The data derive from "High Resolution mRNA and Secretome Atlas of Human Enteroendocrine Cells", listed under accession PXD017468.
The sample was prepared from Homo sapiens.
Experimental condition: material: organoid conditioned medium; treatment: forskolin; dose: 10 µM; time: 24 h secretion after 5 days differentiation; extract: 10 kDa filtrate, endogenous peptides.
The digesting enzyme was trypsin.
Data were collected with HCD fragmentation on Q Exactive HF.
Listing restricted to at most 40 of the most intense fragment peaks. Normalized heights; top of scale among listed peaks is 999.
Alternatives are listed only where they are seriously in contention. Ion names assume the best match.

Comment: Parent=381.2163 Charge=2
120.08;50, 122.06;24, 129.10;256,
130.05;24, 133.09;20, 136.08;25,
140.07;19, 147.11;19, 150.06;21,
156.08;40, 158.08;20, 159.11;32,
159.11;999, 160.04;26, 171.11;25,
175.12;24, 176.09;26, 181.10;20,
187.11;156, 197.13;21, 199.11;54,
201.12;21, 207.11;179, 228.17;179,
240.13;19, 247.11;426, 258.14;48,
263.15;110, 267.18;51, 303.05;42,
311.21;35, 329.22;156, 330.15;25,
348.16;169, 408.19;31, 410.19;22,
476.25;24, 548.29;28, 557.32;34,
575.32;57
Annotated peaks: 150.06 y1 +M; 247.11 y2 +P; 348.16 y3 +T; 476.25 y4 +K; 575.32 y5 +V; 187.11 b2 +SV; 330.15 y3-H2O; 557.32 y5-H2O; 159.11 a2; 171.11 internal TP-CO; 181.10 internal TP-H2O; 199.11 internal TP; 228.17 internal VK; 311.21 internal VKT-H2O; 329.22 internal VKT
Peptide call: SVVKTPM
P(correct): 98%
Modified residues: none; Formula: C33H60N8O10S; Intensity explained: 67%; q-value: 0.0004; From protein: Laminin subunit beta-1 (LAMB1, P07942); Peptide ends: one end was not made by the enzyme; Order not shown by the fragments: S1-V2